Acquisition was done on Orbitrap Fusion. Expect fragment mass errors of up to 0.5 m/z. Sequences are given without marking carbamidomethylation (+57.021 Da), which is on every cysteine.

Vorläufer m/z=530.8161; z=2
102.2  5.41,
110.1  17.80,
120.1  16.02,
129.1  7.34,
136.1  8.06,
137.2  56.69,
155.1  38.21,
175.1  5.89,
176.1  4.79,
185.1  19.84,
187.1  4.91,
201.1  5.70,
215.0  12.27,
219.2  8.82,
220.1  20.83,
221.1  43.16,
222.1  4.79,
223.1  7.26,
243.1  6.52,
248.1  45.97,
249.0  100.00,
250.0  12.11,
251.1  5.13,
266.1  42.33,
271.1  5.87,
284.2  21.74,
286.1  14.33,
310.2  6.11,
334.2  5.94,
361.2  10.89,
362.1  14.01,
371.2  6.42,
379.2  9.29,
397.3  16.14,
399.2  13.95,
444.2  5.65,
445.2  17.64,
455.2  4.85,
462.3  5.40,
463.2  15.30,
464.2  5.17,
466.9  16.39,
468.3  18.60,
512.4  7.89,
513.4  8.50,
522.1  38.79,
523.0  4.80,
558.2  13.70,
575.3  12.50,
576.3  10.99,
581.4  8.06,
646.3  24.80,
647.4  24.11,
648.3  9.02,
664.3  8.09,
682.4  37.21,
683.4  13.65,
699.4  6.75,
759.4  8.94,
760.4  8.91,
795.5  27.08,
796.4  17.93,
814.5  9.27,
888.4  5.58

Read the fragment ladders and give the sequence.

The neutral mass calculated from the precursor m/z 530.8161 and charge 2+ is 1059.618 Da.

From the C-terminus, the y series, with water plus one proton (19.018) as its origin:
y(n) 155.1: +136.1 = residues not identified by this step
y(n) 284.2: +129.1 = E
y(n) 397.3: +113.1 = L/I
y(n) 468.3: +71.0 = A
y(n) 581.4: +113.1 = L/I
y(n) 682.4: +101.0 = T
y(n) 795.5: +113.1 = L/I
Intact peptide (MH+) less the final y ion: 265.1 = maybe H + K/Q; order not shown

The b-ion series, read from the N-terminus, with a start of 1.007 (one proton):
b2 266.1: +265.1 = maybe H + K/Q; order not shown
b3 379.2: +113.1 = L/I
b(n) 664.3: +285.1 = maybe E + R, or V + W; order not shown
Mass difference, last b ion to MH+ minus H2O: 378.3 = residues not identified by this step

So far the sequence reads <265.1>LTLALE<136.1>, with masses in place of the unread parts. Each L may be isoleucine.

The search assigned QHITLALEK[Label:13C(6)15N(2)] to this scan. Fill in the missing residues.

The gap of 265.1 is QH, calculated 265.117.
The gap of 136.1 is K[Label:13C(6)15N(2)], calculated 136.109.
Peptide mass: 1059.617 Da (calculated).

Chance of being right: 99%
Explained peaks:
155.1: y1
284.2: y2
397.3: y3
468.3: y4
581.4: y5
682.4: y6
795.5: y7
466.9: y8 2+
266.1: b2
379.2: b3
664.3: b6
137.2: y1-H2O
248.1: b2-H2O
249.0: b2-NH3
361.2: b3-H2O
362.1: b3-NH3
462.3: b4-H2O
463.2: b4-NH3
575.3: b5-H2O
646.3: b6-H2O
759.4: b7-H2O
888.4: b8-H2O
522.1: p-H2O 2+
110.1: Imm-H
464.2: b4-NH3 iso1
683.4: y6 iso1
796.4: y7 iso1